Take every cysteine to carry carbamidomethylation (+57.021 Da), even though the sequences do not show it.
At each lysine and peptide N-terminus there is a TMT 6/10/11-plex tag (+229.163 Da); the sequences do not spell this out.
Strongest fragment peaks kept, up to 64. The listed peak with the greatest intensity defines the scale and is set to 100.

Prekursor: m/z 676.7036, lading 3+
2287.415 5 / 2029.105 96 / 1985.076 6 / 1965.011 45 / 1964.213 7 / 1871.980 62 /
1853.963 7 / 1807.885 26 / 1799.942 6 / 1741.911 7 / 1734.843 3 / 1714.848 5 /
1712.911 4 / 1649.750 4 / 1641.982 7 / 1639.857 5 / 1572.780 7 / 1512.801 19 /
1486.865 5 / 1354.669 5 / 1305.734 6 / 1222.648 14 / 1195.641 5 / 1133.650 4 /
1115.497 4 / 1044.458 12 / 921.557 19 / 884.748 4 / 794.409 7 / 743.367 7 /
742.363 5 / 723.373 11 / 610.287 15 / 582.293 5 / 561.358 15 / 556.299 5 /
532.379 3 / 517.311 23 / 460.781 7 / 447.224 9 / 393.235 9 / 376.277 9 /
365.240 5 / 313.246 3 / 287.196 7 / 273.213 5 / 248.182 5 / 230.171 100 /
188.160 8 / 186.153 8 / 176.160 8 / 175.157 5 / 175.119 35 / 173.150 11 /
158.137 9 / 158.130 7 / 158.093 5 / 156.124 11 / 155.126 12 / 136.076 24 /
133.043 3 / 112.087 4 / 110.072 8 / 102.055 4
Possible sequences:
1) GCYLATGSKDQTIR: secure
Modifications: only the fixed ones | Monoisotopic mass: 2027.0876 Da | Precursor mass error: +0.7 ppm | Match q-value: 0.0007 | From protein: Gem-associated protein 5 (GEMIN5, Q8TEQ6)
Fragment annotation: 112.087 = immonium R-NH3 | 133.043 = immonium C(cam) | 136.076 = immonium Y | 158.093 = y1-NH3 | 175.119 = y1 | 230.171 = whole tag | 447.224 = b2 | 517.311 = y4 | 582.293 = a3 | 610.287 = b3 | 723.373 = b4 | 794.409 = b5 | 1133.650 = y8 | 1305.734 = y10 | 1639.857 = b11 | 1741.911 = y13

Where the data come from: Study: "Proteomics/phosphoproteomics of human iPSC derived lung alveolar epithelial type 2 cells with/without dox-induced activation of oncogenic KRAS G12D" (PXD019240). The sample material stems from Homo sapiens. Sample details: strain: iPSC line with NKX2-1 GFP and SFTPC tdTomato reporters; material: iPSC-derived alveolar epithelial type 2 cells; genotype: doxycycline-inducible KRAS G12D in AAVS1; extract: whole proteome; tmt mix: doxycycline vs vehicle. Proteins were subjected to digestion with trypsin. Spectra from Q Exactive HF-X. The software merged each recognised isotope cluster into one peak at charge 1.